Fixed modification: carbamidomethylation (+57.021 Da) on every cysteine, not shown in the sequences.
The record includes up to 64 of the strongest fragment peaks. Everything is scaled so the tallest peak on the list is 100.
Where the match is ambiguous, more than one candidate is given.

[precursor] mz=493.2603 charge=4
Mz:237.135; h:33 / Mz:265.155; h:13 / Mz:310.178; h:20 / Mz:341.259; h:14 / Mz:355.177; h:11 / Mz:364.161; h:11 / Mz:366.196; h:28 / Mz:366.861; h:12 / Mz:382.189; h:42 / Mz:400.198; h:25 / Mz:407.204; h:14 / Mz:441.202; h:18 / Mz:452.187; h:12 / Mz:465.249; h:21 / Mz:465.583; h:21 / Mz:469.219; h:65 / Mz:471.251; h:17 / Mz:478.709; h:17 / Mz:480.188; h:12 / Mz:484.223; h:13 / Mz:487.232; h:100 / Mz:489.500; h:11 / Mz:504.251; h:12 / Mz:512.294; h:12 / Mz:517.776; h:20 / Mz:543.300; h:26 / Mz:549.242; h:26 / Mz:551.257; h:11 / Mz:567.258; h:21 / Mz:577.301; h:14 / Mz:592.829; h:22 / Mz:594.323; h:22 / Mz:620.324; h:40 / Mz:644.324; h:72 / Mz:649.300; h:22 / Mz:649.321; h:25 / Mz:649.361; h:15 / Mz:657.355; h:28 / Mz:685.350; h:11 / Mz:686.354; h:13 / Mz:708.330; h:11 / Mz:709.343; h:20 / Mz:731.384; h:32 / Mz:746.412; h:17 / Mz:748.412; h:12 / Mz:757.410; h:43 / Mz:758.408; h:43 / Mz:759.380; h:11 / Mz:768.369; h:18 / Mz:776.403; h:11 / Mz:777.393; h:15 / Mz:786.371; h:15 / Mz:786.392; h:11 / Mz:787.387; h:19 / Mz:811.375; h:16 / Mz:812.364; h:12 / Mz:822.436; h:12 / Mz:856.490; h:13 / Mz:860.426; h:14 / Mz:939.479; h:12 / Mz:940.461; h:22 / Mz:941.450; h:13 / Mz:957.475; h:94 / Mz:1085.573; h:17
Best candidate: HVYTVGEVKPEHQGVYK (0.99)
Modified residues: none | Calculated monoisotopic mass: 1969.0058 Da | Error: +3.2 ppm | Share of listed intensity explained: 41% | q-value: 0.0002 | Measured neutral mass: 1969.012 Da | Stretches of unproven order: H1-V2, T4-G6, Q13-V15, Y16-K17
Fragment ions: 310.178 y2, 594.323 y5, 731.384 y6, 366.196 y6++, 860.426 y7, 957.475 y8, 1085.573 y9, 543.300 y9++, 592.829 y10++, 657.355 y11++, 237.135 b2, 400.198 b3, 786.371 b7, 620.324 b11++, 577.301 y5-NH3, 939.479 y8-H2O, 940.461 y8-NH3, 777.393 y14-NH3++, 382.189 b3-H2O, 768.369 b7-H2O, 364.161 internal PEH, 452.187 internal EHQG, 549.242 internal PEHQG

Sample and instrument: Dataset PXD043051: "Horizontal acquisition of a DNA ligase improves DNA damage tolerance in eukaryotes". Sample origin: Adineta vaga. Sample details: material: whole animal soluble protein extract. The sample was digested using trypsin. The instrument was timsTOF Pro.